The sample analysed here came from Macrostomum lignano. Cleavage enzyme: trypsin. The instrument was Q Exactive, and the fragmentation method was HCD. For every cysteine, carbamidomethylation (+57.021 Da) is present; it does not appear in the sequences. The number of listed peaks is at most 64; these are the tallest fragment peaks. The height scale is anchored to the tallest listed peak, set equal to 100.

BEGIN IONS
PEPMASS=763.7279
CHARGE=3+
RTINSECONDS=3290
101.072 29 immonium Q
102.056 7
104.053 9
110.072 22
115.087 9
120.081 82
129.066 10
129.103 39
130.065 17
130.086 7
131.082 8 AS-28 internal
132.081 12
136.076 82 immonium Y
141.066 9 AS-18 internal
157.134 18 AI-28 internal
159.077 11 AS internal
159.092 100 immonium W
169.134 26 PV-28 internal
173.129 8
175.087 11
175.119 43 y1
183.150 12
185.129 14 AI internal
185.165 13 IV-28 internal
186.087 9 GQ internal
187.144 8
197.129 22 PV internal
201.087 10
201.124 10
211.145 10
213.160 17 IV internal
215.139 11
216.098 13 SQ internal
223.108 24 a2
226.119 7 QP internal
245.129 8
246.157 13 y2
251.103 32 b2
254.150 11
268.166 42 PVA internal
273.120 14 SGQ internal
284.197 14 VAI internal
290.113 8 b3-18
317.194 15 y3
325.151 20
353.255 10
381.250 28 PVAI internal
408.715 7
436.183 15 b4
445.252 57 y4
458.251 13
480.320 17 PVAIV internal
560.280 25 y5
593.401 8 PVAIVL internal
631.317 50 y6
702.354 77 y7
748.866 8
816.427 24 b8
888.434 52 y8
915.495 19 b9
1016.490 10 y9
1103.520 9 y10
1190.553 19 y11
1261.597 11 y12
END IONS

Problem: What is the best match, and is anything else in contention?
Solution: YSGQPVAIVLASSQWAADQAAR - very high, 99%

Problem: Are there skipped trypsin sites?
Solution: Zero.